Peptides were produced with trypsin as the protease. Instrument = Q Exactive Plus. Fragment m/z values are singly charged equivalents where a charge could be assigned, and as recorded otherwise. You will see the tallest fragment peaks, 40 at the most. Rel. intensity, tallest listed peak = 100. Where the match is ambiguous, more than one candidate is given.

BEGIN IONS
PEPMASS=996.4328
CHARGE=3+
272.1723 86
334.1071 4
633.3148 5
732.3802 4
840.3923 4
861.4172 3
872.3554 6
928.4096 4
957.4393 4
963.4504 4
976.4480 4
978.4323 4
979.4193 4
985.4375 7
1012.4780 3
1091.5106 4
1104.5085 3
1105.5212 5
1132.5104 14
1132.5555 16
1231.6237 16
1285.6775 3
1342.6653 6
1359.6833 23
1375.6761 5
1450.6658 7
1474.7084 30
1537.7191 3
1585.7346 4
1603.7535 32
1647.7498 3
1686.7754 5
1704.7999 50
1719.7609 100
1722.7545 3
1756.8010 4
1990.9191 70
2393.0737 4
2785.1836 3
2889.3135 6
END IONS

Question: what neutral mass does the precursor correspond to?
2986.277 Da = 3 × (m/z − 1.00728).

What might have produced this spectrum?
GFTQDDAHIFC(+47.98)TEDQVRDEVNAC(+57.02)IR
Probability: 0.90

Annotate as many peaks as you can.
633.3148 y(5) | 732.3802 y(6) | 872.3554 b(8) | 928.4096 y(15) 2+ | 957.4393 a(9) | 976.4480 y(8) | 985.4375 b(9) | 1104.5085 a(10) | 1132.5104 b(10) | 1132.5555 y(9) | 1231.6237 y(10) | 1342.6653 y(11)-NH3 | 1359.6833 y(11) | 1474.7084 y(12) | 1585.7346 y(13)-H2O | 1603.7535 y(13) | 1686.7754 y(14)-H2O | 1704.7999 y(14)

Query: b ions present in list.
b8, b9 and b10.